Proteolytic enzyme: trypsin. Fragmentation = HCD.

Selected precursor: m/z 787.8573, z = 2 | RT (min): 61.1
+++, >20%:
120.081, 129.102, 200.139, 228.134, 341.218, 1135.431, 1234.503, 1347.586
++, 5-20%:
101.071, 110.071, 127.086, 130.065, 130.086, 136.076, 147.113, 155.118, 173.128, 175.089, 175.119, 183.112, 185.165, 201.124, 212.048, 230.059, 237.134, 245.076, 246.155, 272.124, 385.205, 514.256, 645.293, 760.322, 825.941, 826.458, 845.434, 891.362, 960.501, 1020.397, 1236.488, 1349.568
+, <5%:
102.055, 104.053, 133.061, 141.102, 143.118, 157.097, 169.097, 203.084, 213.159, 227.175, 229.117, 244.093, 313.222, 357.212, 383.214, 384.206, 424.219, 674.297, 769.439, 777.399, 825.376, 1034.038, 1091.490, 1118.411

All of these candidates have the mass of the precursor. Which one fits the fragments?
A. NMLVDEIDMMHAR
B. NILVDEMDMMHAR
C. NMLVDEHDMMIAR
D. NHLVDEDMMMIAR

Answer: B (NILVDEMDMMHAR).

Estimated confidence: 99%
Labelled peaks:
ion	m/z
y1	175.119
y2	246.155
y3	383.214
y4	514.256
y5	645.293
y6	760.322
y7	891.362
y8	1020.397
y9	1135.431
y10	1234.503
y11	1347.586
y11++	674.297
b2	228.134
b3	341.218
y9-NH3	1118.411
a2	200.139
a3	313.222
internal LV-CO	185.165
internal LV	213.159
internal IL	227.175
internal DE	245.076
imm(E)	102.055
imm(M)	104.053
imm(H)	110.071